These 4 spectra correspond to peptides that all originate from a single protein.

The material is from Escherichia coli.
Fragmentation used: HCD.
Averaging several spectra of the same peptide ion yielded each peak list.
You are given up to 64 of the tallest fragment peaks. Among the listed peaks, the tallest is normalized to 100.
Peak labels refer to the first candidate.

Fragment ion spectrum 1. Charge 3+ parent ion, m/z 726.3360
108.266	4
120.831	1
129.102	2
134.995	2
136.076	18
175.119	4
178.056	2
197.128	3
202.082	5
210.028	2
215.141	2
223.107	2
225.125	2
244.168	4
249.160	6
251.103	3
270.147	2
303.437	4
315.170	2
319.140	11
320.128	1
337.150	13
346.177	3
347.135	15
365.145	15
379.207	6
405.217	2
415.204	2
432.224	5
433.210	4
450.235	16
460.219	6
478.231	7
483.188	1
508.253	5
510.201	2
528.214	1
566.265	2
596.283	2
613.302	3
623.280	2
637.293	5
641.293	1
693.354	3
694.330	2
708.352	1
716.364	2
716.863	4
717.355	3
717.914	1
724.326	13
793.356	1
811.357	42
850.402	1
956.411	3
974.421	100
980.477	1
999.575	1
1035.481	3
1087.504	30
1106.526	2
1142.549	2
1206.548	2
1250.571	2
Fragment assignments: immonium Y = 136.076; y1 = 175.119; internal GGS = 202.082; a2 = 223.107; b2 = 251.103; internal GGSY = 365.145; y3 = 379.207; y4 = 508.253; y5 = 637.293; b6-H2O = 708.352; y6 = 724.326; y7-H2O = 793.356; y7 = 811.357; y8-H2O = 956.411; y8 = 974.421; y9 = 1087.504; y10 = 1250.571
Likeliest peptide: YSFTARGGSYIYSSEEGFR
Posterior probability: 99%

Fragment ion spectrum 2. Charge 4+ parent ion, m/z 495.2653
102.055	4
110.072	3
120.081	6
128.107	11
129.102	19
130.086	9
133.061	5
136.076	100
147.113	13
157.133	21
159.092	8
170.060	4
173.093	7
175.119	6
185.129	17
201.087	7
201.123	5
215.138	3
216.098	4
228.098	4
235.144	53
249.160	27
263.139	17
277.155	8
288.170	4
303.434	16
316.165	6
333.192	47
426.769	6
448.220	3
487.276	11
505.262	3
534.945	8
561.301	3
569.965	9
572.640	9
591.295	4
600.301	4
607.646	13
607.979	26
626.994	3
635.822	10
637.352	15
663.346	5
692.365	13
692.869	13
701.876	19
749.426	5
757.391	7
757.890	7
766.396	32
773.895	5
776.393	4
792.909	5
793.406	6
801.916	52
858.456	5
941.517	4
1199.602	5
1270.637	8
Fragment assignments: immonium E = 102.055; y1-H2O = 129.102; y1-NH3 = 130.086; immonium Y = 136.076; y1 = 147.113; internal LA-CO = 157.133; immonium W = 159.092; internal AE-CO = 173.093; internal LA = 185.129; internal AE = 201.087; y3-NH3²⁺ = 216.098; a2 = 235.144; internal YL-CO = 249.160; b2 = 263.139; internal YL = 277.155; y2-NH3 = 316.165; y2 = 333.192; y3 = 448.220; y14³⁺ = 534.945; y4 = 561.301; y15³⁺ = 572.640; y16³⁺ = 626.994; y11²⁺ = 637.352; y12-H2O²⁺ = 692.869; y12²⁺ = 701.876; y13-NH3²⁺ = 757.890; y13²⁺ = 766.396; y6 = 776.393; y14-H2O²⁺ = 792.909; y14-NH3²⁺ = 793.406; y14²⁺ = 801.916; y15²⁺ = 858.456
Likeliest peptide: VYLAEEGGRKVSQLDWK
Posterior probability: 99%

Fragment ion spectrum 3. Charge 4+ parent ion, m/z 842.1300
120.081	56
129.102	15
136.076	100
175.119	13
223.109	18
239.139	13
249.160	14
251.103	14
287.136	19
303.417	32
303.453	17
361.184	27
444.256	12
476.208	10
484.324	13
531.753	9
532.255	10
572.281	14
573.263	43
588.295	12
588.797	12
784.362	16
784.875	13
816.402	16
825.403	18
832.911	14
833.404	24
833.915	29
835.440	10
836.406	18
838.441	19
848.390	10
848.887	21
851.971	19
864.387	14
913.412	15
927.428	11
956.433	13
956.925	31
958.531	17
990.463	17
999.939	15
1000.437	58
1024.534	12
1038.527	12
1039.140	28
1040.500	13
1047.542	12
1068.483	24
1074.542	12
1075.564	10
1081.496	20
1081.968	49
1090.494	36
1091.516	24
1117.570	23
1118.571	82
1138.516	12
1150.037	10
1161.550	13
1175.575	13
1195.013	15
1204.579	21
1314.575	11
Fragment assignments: immonium F = 120.081; immonium Y = 136.076; y1 = 175.119; a2 = 223.109; b2 = 251.103; y5²⁺ = 287.136; y3 = 361.184; y4 = 476.208; y5 = 573.263; y14²⁺ = 784.362; y14²⁺+i = 784.875; y15²⁺ = 848.887; y8 = 864.387; y16²⁺ = 913.412; b9 = 927.428; y26³⁺ = 956.433; y17²⁺ = 956.925; y18²⁺ = 1000.437; y28³⁺ = 1039.140; y19²⁺ = 1081.968; b10 = 1090.494; b10+i = 1091.516; y20²⁺ = 1138.516; b21²⁺ = 1195.013; b24-H2O²⁺ = 1314.575
Likeliest peptide: YSFTARGGSYIYSSEEGFRDDIGSFPN[Deamidated]GER
Posterior probability: 99%

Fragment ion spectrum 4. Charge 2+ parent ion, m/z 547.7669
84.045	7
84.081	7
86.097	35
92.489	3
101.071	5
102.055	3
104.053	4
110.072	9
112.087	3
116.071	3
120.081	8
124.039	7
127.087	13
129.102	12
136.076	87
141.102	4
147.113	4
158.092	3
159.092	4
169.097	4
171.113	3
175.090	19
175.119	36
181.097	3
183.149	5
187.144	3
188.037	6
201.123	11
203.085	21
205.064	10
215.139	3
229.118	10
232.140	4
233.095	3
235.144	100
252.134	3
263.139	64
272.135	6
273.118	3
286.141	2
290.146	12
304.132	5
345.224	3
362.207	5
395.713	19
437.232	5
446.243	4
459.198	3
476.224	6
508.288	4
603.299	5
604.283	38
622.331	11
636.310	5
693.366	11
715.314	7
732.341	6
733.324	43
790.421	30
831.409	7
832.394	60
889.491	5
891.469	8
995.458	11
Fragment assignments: immonium E-H2O = 84.045; immonium E = 102.055; immonium R-NH3 = 112.087; immonium Y = 136.076; y1-NH3 = 158.092; immonium W = 159.092; y1 = 175.119; internal VE-CO = 201.123; internal VE = 229.118; a2 = 235.144; b2 = 263.139; y2-H2O = 272.135; y2-NH3 = 273.118; internal VEG = 286.141; y2 = 290.146; b3 = 362.207; y3-NH3 = 459.198; y3 = 476.224; y5 = 604.283; y6-H2O = 715.314; y6 = 733.324; y7 = 832.394; y8 = 995.458
Likeliest peptide: VYVEGAWN[Deamidated]R
Posterior probability: 99%

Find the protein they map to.
Protease 7 (ompT, P09169).

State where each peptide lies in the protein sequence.
VYLAEEGGRKVSQLDWK (49-65), YSFTARGGSYIYSSEEGFR (159-177), YSFTARGGSYIYSSEEGFRDDIGSFPNGER (159-188), VYVEGAWNR (267-275).

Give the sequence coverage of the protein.
A total of 56 of 317 residues (18%).